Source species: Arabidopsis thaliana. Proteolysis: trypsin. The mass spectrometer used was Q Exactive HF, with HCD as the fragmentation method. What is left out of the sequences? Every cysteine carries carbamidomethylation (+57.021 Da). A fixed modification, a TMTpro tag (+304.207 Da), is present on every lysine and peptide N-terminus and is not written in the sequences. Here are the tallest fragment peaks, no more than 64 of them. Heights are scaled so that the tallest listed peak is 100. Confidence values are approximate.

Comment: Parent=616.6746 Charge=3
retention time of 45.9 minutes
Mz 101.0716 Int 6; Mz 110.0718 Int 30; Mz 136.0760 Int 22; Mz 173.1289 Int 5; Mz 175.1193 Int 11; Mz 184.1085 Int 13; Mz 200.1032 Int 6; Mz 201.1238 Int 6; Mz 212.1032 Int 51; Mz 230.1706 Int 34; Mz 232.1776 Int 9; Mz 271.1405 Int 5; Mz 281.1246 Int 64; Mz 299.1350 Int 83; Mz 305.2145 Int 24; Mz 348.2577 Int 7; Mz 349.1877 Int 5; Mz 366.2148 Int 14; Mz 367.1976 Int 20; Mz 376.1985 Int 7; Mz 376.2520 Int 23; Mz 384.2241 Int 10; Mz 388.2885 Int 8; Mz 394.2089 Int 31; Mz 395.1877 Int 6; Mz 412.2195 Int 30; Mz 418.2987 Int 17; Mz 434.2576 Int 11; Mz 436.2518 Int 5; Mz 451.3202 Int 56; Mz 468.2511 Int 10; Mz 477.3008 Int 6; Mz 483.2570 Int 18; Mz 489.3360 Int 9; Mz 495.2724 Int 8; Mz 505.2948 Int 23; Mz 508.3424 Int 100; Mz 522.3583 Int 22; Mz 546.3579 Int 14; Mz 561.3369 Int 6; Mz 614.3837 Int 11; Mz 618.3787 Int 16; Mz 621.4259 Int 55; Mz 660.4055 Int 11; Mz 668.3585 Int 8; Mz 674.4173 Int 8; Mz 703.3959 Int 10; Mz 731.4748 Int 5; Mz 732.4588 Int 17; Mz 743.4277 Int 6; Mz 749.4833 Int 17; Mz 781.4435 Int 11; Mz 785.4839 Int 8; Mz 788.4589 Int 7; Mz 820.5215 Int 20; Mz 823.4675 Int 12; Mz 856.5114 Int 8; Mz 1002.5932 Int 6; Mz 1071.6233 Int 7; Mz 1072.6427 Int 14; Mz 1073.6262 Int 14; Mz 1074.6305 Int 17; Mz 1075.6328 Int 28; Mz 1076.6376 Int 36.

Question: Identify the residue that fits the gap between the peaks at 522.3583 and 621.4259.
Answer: Taking the difference yields 99.0676, in agreement with valine (V), residue mass 99.0684.

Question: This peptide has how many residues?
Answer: A total of 10 residues.

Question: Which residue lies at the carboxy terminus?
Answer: Lysine, K.

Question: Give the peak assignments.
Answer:
y1 +K 451.3202
y2 +A 522.3583
y3 +V 621.4259
b1 +I 418.2987
b2 +Q 546.3579
b3 +Q 674.4173
b4 +N 788.4589
y4-H2O 732.4588
imm. Q 101.0716
imm. Y 136.0760
whole tag 305.2145

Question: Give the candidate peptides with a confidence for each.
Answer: IQQNM(ox)YEVAK
Chance of being right: 90%